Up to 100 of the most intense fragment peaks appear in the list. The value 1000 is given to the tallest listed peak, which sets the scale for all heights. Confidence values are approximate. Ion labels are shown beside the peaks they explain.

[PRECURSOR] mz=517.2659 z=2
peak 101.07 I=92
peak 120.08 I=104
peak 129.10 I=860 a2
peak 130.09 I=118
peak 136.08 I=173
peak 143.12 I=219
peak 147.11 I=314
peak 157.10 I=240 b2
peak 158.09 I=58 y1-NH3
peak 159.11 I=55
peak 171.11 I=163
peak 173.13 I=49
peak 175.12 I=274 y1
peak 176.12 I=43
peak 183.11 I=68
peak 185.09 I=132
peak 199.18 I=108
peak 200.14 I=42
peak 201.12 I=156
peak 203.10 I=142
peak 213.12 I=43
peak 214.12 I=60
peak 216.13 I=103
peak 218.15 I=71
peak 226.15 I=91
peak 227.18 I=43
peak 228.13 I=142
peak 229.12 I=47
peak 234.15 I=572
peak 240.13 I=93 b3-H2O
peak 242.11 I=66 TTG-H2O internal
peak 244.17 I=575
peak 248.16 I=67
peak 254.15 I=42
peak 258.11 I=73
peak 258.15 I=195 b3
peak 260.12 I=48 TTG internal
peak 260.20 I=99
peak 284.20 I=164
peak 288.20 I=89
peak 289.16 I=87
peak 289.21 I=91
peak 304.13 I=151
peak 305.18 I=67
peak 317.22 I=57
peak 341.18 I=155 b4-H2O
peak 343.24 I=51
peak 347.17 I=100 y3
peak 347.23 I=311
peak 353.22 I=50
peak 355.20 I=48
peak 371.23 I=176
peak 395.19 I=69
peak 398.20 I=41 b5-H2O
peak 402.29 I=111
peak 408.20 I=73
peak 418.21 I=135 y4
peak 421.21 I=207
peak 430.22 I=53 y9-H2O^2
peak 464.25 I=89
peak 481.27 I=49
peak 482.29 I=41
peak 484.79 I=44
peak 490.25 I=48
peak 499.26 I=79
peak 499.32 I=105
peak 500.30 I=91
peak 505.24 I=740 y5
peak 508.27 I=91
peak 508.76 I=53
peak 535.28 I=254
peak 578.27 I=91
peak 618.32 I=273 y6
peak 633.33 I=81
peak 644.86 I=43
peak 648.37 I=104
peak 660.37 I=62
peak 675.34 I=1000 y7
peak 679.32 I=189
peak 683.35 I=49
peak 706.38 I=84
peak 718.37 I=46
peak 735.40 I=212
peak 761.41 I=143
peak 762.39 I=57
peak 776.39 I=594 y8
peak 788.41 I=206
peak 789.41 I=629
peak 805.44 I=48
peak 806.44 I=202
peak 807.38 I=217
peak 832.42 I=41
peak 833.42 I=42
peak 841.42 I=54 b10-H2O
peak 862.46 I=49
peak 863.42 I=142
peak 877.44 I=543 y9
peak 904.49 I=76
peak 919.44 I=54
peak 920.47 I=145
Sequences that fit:
- GVTTGISAGDR - 90%
PTMs: none
Elemental formula: C41H72N14O17
Monoisotopic mass: 1032.5200 Da
Precursor error: -2.6 ppm
Bond coverage: 8 of 10
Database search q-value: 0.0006
Likely also present: LNASIATTSR (2+, m/z 517.29): 228.13 [b2]; 464.25 [y4]; 535.28 [y5]; 648.37 [y6]; 735.40 [y7]; 806.44 [y8]

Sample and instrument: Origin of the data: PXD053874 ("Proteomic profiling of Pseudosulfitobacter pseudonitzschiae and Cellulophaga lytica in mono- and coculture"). Species in the dataset: Cellulophaga lytica and Pseudosulfitobacter pseudonitzschiae. The study examines how coculture on agar affects the proteomes of the marine bacteria Pseudosulfitobacter pseudonitzschiae SW and Cellulophaga lytica PlyA2, which interact through microbial hitchhiking. Monocultures of each strain and cocultures were grown on rich marine agar, with four biological replicate plates per condition, and analysed by label-free shotgun proteomics. Experimental condition: material: cells from agar colonies; medium: RMAR agar (1.2% agar). Peptides were produced with trypsin as the protease. Instrument and fragmentation method: Orbitrap Exploris 480, HCD.